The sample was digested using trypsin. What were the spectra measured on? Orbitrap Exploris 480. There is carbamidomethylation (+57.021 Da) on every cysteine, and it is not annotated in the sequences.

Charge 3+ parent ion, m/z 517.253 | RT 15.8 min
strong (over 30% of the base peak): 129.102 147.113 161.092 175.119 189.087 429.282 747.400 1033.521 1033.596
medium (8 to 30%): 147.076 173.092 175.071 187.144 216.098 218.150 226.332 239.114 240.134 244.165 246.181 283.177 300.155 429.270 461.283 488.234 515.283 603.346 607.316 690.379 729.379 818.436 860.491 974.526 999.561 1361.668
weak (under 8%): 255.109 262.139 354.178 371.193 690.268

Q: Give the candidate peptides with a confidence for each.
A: STGDSQNLGSSSPGKK
Match confidence: 0.99
Also possible: none close

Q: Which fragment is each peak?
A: y1 147.113, y4 429.282, y6 603.346, y7 690.379, y8 747.400, y9 860.491, y10 974.526, y14 1361.668, b2 189.087, b7 690.268, y1-H2O 129.102, a2 161.092, int(PGK) 283.177

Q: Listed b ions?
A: b2 and b7.